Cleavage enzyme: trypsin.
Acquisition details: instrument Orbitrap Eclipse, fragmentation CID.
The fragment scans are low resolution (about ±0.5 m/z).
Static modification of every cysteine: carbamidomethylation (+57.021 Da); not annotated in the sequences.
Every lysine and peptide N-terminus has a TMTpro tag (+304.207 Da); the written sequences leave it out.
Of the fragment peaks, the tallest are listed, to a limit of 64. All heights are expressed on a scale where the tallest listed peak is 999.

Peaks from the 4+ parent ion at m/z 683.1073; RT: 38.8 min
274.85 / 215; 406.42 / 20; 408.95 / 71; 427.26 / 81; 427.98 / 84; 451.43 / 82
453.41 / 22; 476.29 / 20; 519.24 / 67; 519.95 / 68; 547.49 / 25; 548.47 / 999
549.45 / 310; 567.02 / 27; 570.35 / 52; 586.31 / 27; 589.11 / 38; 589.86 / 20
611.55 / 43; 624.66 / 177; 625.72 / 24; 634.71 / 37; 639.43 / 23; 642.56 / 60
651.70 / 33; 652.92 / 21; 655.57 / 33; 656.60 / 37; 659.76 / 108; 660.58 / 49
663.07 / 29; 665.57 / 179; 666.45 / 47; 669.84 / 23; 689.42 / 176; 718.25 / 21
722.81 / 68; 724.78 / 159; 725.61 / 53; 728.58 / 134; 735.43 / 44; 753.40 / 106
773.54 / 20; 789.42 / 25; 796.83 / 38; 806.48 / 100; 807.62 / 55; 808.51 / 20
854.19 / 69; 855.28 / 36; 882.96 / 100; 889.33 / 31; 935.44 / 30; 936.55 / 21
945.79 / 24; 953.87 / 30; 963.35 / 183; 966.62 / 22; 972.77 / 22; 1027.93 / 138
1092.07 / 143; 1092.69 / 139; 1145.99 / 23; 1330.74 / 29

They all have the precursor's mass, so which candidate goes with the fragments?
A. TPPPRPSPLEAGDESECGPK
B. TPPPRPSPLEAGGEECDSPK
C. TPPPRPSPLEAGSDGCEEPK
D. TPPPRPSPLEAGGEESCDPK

C, i.e. TPPPRPSPLEAGSDGCEEPK. In terms of matched b and y ions, the counts are 10 for A, 11 for B, 15 for C and 13 for D.

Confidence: 0.99
Explained peaks:
451.43 → y1
548.47 → y2
274.85 → y2++
806.48 → y4
966.62 → y5
406.42 → b1
427.26 → b5++
624.66 → b9++
724.78 → b11++
753.40 → b12++
854.19 → b14++
882.96 → b15++
549.45 → y2 13C
807.62 → y4 13C